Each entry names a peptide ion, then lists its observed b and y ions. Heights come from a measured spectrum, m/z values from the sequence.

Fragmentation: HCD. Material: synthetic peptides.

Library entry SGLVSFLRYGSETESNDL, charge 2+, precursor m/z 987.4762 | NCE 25
132.102 4.5 (y1)
258.145 100.0 (b3)
357.213 33.2 (b4)
361.172 10.0 (y3)
444.245 13.5 (b5)
448.204 23.3 (y4)
577.246 14.0 (y5)
678.294 16.9 (y6)
704.398 12.5 (b7)
809.373 12.9 (y14(2+))
860.499 68.8 (b8)
921.929 22.9 (b17(2+))
1023.562 32.4 (b9)
1080.584 29.6 (b10)
1114.453 17.7 (y10)
1167.616 15.0 (b11)
1270.555 46.1 (y11)
1296.658 52.6 (b12)
1383.639 19.1 (y12)
1397.706 29.2 (b13)
1526.749 57.7 (b14)
1530.707 24.7 (y13)
1613.781 21.9 (b15)
1617.739 48.3 (y14)
1727.823 10.5 (b16)

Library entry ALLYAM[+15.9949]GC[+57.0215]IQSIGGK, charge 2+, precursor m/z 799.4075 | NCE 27
147.113 5.0 (y1)
185.128 66.7 (b2)
204.134 13.0 (y2)
261.156 81.4 (y3)
298.213 83.4 (b3)
374.240 15.1 (y4)
461.272 54.1 (y5)
461.276 54.1 (b4)
532.313 13.2 (b5)
533.755 17.9 (y10(2+))
569.273 24.3 (y11(2+))
589.330 26.4 (y6)
650.805 46.7 (y12(2+))
679.348 9.6 (b6)
702.414 17.1 (y7)
707.347 36.6 (y13(2+))
736.370 3.6 (b7)
763.889 3.1 (y14(2+))
862.445 15.0 (y8)
896.400 5.9 (b8)
919.467 94.7 (y9)
1009.485 5.8 (b9)
1066.502 66.7 (y10)
1137.539 100.0 (y11)
1137.543 100.0 (b10)
1224.575 3.7 (b11)
1300.602 54.6 (y12)
1337.659 3.4 (b12)
1394.681 0.6 (b13)
1413.687 9.8 (y13)

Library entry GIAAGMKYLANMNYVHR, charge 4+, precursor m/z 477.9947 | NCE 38
156.593 3.2 (y2(2+))
171.113 71.1 (b2)
175.119 100.0 (y1)
242.150 18.9 (b3)
287.658 3.5 (y4(2+))
312.178 63.1 (y2)
313.187 5.5 (b4)
410.200 4.7 (y6(2+))
411.246 59.2 (y3)
574.310 81.1 (y4)
688.353 86.3 (y5)
704.861 3.2 (y11(2+))
819.393 24.9 (y6)
933.436 24.0 (y7)
1004.473 18.3 (y8)
1117.557 16.4 (y9)
1280.620 9.6 (y10)

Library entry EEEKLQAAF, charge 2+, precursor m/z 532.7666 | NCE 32
166.086 100.0 (y1)
237.123 30.9 (y2)
259.092 5.7 (b2)
308.160 1.8 (y3)
388.135 2.2 (b3)
414.709 1.9 (b7(2+))
436.219 1.9 (y4)
629.314 6.6 (b5)
677.398 5.1 (y6)
757.373 4.7 (b6)
806.441 8.2 (y7)
828.410 9.9 (b7)
899.447 6.2 (b8)
935.483 1.8 (y8)